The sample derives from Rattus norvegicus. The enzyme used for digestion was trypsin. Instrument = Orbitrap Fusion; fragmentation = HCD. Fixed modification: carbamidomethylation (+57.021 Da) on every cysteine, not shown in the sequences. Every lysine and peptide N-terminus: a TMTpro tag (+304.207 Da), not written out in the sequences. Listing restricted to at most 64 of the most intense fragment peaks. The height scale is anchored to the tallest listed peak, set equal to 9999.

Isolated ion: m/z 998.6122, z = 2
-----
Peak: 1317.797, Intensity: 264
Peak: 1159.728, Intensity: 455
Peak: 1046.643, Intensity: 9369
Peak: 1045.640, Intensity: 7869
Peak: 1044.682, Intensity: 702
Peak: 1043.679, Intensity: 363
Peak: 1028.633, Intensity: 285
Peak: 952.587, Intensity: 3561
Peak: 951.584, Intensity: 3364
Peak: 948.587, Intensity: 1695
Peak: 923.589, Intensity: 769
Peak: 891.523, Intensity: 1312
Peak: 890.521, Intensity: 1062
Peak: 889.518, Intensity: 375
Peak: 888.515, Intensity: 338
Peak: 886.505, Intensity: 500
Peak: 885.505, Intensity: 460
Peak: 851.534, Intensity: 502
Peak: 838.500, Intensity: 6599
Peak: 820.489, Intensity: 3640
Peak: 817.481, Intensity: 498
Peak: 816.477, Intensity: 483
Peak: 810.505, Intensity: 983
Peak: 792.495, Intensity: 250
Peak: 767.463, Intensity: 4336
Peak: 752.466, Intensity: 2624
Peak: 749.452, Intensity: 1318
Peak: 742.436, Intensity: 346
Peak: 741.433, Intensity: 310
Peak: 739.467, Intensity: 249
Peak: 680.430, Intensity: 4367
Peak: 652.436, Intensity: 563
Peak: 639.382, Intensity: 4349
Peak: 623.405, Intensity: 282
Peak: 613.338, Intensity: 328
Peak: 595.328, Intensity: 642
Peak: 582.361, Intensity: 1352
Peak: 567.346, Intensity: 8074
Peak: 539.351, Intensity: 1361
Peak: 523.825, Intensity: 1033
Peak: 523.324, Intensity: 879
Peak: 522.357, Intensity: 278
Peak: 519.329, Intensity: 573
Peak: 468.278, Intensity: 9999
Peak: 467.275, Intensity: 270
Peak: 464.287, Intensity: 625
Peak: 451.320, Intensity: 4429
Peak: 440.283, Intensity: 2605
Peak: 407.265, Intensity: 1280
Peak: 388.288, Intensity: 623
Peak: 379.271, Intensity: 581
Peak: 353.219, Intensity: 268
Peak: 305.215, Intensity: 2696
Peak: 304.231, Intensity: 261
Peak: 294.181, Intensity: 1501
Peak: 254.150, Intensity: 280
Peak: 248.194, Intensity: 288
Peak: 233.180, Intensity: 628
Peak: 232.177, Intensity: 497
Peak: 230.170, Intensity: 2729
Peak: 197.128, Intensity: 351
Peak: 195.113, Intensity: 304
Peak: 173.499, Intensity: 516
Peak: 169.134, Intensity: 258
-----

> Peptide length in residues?
13 residues long.

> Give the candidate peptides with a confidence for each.
YVISAIPPVLGMK
Conf.: 0.99

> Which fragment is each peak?
y(1) = 451.320 | y(2) = 582.361 | y(3) = 639.382 | y(4) = 752.466 | y(5) = 851.534 | y(6) = 948.587 | y(7) = 1045.640 | y(7)^2+ = 523.324 | b(1) = 468.278 | b(2) = 567.346 | b(3) = 680.430 | b(4) = 767.463 | b(5) = 838.500 | b(6) = 951.584 | b(4)-H2O = 749.452 | b(5)-H2O = 820.489 | a(1) = 440.283 | a(2) = 539.351 | a(3) = 652.436 | a(4) = 739.467 | a(5) = 810.505 | a(6) = 923.589 | PV-CO internal = 169.134 | PP internal = 195.113 | PV internal = 197.128 | PPV internal = 294.181 | IPPV internal = 407.265 | PPVLG internal = 464.287 | PPVLGM internal = 595.328 | cleaved tag = 305.215 | y(7)^2+ 13C = 523.825 | b(6) 13C = 952.587 | y(7) 13C = 1046.643

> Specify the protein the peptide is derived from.
Amine oxidase [flavin-containing] B (Maob, P19643), residues 259 to 271.